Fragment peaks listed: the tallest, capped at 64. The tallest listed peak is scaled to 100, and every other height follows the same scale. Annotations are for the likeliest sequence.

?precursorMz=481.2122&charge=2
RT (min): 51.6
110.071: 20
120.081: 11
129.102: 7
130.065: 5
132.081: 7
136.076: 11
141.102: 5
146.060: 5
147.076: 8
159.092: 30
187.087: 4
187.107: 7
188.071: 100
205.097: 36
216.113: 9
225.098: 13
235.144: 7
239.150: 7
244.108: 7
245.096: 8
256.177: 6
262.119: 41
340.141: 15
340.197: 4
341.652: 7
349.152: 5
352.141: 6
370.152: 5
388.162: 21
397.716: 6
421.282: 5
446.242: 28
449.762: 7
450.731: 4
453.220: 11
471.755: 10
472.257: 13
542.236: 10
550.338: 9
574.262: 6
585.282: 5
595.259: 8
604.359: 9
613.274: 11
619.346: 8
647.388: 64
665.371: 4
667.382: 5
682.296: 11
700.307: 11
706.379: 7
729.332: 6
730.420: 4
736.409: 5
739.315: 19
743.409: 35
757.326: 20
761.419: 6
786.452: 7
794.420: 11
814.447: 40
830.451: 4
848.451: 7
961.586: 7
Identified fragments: y1 +W (205.097), y2 +G (262.119), y3 +S (349.152), y6 +PGA (574.262), b2 +HS (225.098), b3 +Y (388.162), b5 +PG (542.236), b6 +A (613.274), b7 +S (700.307), b8 +G (757.326), y1-H2O (187.087), y2-H2O (244.108), b3-H2O (370.152), b6-H2O (595.259), b7-H2O (682.296), b7-H2O^2 (341.652), b8-H2O (739.315), a6 (585.282), a8 (729.332), imm(H) (110.071), imm(Y) (136.076), imm(W) (159.092)
ID: HSYPGASGW
Confidence in the match: firm
Mods: none
Calculated mass: 960.4090 Da
Precursor mass error: +0.9 ppm
Intensity explained: 37%
Backbone bonds with an ion: 6 of 8
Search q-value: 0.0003
Protein's organism: Homo sapiens
Neutral mass: 960.410 Da
Stretches of unproven order: H1-S2, P4-G5
Looks chimeric with: APM[+15.9949]PPIIHA (2+), giving y3 (340.197), y5 (550.338), y6 (647.388), b7 (736.409), y7 (794.420)

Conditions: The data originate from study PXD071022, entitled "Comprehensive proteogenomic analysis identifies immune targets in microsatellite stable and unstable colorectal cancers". The sample material stems from Homo sapiens. Sample details: material: primary tumor tissue (colon); clinical group: colorectal adenocarcinoma; extract: HLA class I peptides (W6/32 immunoprecipitation). Digestion: none; peptides measured without protease treatment. Data acquired on Orbitrap Ascend.